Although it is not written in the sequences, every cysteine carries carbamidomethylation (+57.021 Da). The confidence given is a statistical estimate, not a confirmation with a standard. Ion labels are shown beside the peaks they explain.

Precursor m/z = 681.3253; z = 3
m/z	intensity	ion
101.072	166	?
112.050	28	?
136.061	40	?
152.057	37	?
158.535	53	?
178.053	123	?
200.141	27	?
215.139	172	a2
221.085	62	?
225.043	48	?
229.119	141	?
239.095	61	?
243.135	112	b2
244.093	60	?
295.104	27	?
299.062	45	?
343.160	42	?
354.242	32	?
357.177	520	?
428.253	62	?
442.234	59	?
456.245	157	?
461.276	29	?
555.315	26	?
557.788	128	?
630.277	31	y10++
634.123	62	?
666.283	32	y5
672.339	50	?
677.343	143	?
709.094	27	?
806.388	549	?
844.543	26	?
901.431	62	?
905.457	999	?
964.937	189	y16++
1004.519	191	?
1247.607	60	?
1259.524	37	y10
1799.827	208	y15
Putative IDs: {"IEDNVVIHENNVENM(ox)TR": "90%"}
PTMs: oxidation on M15
Molecular formula: C83H136N26O32S
Share of listed intensity explained: 16%
Neutral mass: 2040.954 Da
Residues the ladder does not order: D3-I7, H8-V12, E13-R17

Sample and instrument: The sample under study is from Escherichia coli. Sample details: strain: chi1488 (minicell-producing); material: minicells (cell poles); extract: anti-GFP pull-down of MS2-GFP-bound RNA, on-bead tryptic digest. Proteins were subjected to digestion with trypsin. Data were collected on Q Exactive Plus. Fragment peaks have been charge-reduced to 1+ wherever their charge could be determined.